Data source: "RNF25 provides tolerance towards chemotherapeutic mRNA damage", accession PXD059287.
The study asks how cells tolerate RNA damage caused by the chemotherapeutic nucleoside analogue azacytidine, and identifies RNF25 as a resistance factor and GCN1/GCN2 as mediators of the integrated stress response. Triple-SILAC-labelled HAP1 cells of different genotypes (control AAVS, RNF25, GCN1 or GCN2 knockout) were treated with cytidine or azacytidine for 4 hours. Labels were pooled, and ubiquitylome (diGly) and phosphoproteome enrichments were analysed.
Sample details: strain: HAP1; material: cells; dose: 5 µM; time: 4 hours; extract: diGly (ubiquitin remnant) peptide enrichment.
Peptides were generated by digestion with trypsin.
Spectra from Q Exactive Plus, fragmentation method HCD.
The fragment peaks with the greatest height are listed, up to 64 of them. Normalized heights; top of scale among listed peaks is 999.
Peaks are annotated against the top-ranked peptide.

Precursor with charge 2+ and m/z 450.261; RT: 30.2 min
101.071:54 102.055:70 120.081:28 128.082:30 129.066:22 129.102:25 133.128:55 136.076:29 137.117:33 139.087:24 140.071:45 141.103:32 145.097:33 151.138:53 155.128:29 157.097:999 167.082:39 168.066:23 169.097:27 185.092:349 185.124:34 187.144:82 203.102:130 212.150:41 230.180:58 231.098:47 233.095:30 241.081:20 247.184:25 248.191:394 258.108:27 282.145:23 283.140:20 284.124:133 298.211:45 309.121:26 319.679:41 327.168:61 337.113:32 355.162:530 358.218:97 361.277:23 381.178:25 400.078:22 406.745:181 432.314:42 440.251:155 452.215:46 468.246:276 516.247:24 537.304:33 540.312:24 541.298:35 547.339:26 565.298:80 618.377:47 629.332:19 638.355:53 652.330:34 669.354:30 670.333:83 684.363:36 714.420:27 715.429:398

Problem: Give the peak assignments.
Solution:
  151.138 y1
  248.191 y2
  361.277 y3
  432.314 y4
  547.339 y5
  618.377 y6
  715.429 y7
  358.218 y7 2+
  406.745 y8 2+
  185.092 b2
  282.145 b3
  652.330 b7
  133.128 y1-H2O
  230.180 y2-H2O
  167.082 b2-H2O
  157.097 a2
  141.103 internal PA-CO
  169.097 internal PA
  258.108 internal ADA
  284.124 internal PAD
  355.162 internal PADA
  381.178 internal PPAD
  452.215 internal PPADA
  468.246 internal PADAI
  565.298 internal PPADAI

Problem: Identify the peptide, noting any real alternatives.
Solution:
#1 SPPADAIPK(+4) | 99%

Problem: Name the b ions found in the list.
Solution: b2, b3 and b7.

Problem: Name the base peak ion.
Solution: That's a2 at m/z 157.097, in other words the first 2 residues (SP), charge 1+, minus CO.

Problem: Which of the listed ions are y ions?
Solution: y1, y2, y3, y4, y5, y6, y7 and y8.